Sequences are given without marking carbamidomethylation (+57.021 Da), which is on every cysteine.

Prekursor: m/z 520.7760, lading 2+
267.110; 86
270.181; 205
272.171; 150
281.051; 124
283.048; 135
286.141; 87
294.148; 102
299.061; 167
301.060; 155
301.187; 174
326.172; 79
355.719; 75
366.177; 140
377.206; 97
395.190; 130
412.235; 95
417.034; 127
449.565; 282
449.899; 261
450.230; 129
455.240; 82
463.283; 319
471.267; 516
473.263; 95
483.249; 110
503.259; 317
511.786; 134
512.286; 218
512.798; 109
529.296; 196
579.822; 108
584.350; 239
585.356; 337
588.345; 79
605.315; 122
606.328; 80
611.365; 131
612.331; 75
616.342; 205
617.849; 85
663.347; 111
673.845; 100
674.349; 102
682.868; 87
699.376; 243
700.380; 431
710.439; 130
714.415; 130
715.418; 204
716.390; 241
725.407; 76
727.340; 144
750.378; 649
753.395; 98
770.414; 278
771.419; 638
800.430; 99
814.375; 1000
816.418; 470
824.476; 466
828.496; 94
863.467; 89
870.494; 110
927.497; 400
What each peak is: y2 +M(+15.99)K at 294.148, y3 +T at 395.190, y6 +GQF at 727.340, y7 +S at 814.375, y5-CH4SO at 606.328, y6-CH4SO at 663.347, y7-CH4SO at 750.378, y8-CH4SO at 863.467
Candidate: LLSGQFTM(+15.99)K
Confidence: fairly confident
Mods: oxidation on M8; Calculated mass: 1039.5372 Da; Precursor mass error: +0.2 ppm; Share of listed intensity explained: 18%; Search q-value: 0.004; Protein's organism: Myxococcus xanthus; Measured neutral mass: 1039.537 Da
Likely co-fragmented peptide: LGVADLPAQR (2+, m/z 520.30): b3 at 270.181, y4 at 471.267, y5 at 584.350, y6 at 699.376, y7 at 770.414

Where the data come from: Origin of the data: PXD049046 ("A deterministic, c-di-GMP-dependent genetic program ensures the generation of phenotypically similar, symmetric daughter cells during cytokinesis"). The sample under study is from Myxococcus xanthus. Sample conditions: material: cells; treatment: biotin 100 µM and cephalexin 35 µg/ml; time: 4 h; medium: 1% CTT liquid medium; extract: streptavidin enrichment of biotinylated proteins, on-bead tryptic digest. enzyme=trypsin. Acquired on Orbitrap Exploris 480 with HCD.